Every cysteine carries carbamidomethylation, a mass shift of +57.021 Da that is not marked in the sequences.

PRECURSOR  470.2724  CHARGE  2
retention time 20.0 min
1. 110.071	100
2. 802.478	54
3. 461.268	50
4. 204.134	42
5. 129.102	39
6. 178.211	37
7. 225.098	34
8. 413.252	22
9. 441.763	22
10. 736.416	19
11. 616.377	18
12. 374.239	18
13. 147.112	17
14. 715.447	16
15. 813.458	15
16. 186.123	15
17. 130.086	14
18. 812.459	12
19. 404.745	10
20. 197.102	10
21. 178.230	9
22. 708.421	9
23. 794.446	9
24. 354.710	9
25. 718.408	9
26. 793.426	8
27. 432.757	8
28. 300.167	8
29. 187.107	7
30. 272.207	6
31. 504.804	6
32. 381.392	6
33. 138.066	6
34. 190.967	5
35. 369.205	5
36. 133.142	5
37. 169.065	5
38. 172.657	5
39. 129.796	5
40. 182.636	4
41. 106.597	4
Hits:
1. HSVK[+114.0429]GLGK | 0.99
Molecular formula: C40H70N14O12; Precursor mass error: +0.5 ppm; Share of listed intensity explained: 70%; Bond coverage: 6 of 7; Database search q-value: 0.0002; Protein: Poly [ADP-ribose] polymerase 1 (PARP1, P09874); Protein positions: 946-953; Taxon: Homo sapiens; Precursor neutral mass: 938.530 Da
Explained peaks: 110.07 is imm(H); 129.10 is y1-H2O; 130.09 is y1-NH3; 147.11 is y1; 186.12 is y2-H2O; 187.11 is y2-NH3; 197.10 is a2; 204.13 is y2; 225.10 is b2; 300.17 is int K[+114.0429]G; 374.24 is y4; 413.25 is int K[+114.0429]GL; 461.27 is precursor-H2O²⁺; 616.38 is y5; 715.45 is y6; 736.42 is b6; 793.43 is b7; 802.48 is y7

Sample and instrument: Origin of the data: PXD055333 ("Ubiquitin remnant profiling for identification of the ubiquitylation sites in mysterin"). Sample from Homo sapiens. Recorded for this sample: strain: HEK293T; material: cells; genotype: mysterin RING finger and ATPase mutant (H4014N/K2426A/K2775A) overexpression; extract: K-ε-GG ubiquitin remnant peptide enrichment. Digestion of the proteins employed trypsin. Acquired on Orbitrap Fusion Lumos with HCD.